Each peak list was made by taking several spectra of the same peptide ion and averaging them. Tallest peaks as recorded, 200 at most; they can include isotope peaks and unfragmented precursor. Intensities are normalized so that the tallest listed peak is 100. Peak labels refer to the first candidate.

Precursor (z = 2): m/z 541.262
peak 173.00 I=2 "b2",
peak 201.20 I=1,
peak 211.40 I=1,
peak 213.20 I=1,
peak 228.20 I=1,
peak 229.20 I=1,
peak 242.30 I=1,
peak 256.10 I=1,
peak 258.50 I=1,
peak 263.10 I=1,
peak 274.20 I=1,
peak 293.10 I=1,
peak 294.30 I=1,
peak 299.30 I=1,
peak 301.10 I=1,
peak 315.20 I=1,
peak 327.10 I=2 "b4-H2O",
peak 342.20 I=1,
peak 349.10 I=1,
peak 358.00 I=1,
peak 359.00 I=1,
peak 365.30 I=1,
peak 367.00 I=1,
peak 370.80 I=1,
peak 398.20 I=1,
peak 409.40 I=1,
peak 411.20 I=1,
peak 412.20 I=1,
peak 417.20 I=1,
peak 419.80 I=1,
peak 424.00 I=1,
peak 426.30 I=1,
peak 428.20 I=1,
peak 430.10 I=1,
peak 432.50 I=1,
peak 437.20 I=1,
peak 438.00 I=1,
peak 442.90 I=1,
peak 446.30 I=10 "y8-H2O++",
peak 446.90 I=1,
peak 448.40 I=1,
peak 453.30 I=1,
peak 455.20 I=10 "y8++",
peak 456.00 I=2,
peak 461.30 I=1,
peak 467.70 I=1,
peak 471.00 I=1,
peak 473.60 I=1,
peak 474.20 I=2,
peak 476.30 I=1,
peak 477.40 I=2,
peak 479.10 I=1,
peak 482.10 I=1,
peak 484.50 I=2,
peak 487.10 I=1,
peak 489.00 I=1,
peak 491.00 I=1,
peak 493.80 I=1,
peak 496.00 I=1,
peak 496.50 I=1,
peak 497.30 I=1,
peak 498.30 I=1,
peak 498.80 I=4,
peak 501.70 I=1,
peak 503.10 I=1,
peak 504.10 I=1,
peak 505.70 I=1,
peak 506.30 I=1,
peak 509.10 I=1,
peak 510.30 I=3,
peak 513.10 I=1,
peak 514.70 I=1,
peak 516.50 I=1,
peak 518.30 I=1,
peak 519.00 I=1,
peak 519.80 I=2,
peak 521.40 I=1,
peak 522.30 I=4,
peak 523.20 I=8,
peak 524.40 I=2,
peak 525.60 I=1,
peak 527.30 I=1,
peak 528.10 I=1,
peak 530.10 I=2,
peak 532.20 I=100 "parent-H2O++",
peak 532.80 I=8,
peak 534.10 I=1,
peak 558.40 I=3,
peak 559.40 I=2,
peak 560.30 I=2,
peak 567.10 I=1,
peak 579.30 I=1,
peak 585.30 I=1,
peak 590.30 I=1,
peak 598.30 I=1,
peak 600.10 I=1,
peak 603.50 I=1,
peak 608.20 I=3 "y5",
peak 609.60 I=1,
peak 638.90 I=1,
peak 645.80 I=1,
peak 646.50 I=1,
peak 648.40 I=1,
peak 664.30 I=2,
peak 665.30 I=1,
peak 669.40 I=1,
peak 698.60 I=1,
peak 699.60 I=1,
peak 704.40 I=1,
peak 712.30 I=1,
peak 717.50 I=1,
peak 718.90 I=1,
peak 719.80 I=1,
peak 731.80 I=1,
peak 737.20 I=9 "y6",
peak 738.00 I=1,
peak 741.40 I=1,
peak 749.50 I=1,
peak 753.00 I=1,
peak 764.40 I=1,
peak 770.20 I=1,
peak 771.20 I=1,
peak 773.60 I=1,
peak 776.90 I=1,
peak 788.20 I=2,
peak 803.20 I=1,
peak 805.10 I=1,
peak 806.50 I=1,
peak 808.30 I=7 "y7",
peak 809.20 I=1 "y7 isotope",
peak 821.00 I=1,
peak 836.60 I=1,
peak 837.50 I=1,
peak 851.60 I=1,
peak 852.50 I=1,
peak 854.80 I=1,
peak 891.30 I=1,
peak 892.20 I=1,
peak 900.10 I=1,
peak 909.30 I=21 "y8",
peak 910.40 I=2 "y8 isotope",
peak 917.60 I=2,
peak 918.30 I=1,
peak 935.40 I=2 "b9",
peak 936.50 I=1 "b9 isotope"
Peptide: TATAEENAFK
Assignment confidence: near certain
Also possible: none found
Molecular formula: C46H72N12O18
Theoretical neutral mass: 1080.5088 Da
Matched intensity: 61%
Bond coverage: 5 of 9
Residues whose order the peaks leave open: T1-A2, E6-F9

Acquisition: Source species: Schizosaccharomyces pombe. Frag. method: CID. Fragments were measured at unit resolution, so match them within 0.5 m/z.